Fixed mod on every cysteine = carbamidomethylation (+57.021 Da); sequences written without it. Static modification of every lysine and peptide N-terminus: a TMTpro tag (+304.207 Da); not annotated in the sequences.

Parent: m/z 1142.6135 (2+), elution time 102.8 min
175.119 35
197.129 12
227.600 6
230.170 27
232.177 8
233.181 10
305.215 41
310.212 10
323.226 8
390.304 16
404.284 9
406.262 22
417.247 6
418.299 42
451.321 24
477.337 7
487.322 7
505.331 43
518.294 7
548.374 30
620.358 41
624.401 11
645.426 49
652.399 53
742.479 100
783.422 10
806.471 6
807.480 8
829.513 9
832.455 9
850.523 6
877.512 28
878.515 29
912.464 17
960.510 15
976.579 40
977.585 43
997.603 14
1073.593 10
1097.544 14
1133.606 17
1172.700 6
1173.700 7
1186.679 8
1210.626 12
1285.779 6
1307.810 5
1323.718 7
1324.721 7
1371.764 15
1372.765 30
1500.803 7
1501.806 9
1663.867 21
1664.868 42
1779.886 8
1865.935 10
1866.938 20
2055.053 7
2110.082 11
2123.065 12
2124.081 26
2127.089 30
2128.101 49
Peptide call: LSDNEGRLIQNSITIER and a sodium ion in place of a proton (+21.982 Da), position not fixed by the fragments [0.90]
Protein: Nucleoprotein (NP, A0A7L9HY00)
Fragment annotation: y1 at 175.12 | tag ion at 305.22 | a1 at 390.30 | y3 at 417.25 | b1 at 418.30 | a2 at 477.34 | b2-H2O at 487.32 | b2 at 505.33 | y4 at 518.29 | b3 at 620.36 | y7 at 832.46 | y8 at 960.51 | y9 at 1073.59 | prec-H2O^2 at 1133.61 | y10 at 1186.68 | b9 at 1324.72 | y14 at 1664.87 | y15 at 1779.89 | y16 at 1866.94

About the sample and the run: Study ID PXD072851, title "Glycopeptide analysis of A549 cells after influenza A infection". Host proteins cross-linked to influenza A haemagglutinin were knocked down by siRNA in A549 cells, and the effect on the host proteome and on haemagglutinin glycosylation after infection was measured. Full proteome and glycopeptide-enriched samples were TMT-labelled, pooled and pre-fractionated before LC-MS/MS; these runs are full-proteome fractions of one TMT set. Recorded for this sample: organism: Homo sapiens; influenza A virus; strain: A549; material: cells; fraction: F14. enzyme=trypsin. Fragmentation mode: HCD.